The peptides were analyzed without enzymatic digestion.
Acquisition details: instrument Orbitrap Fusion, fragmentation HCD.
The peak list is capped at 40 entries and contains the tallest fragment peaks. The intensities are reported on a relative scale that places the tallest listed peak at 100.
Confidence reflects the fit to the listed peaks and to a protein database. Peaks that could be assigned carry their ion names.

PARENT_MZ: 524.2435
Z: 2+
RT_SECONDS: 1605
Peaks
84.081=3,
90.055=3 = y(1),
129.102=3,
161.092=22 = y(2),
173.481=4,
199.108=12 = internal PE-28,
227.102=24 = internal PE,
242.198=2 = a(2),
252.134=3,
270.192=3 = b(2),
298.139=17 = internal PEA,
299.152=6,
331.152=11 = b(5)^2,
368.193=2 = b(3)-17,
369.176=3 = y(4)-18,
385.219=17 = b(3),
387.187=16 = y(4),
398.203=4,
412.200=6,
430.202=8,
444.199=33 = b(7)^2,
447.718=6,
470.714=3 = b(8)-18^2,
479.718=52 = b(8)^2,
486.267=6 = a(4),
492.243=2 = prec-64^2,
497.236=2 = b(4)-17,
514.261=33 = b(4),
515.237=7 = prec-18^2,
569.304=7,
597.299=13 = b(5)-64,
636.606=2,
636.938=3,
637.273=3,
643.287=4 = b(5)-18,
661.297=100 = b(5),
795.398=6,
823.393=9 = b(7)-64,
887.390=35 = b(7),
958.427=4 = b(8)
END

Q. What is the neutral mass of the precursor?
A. By the relation M = (m/z − 1.00728) × 2, M is 1046.472 Da.

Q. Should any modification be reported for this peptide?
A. Yes, it is modified: oxidation on M5.

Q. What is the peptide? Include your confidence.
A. RIDEM[Oxidation]PEAA, probability 99%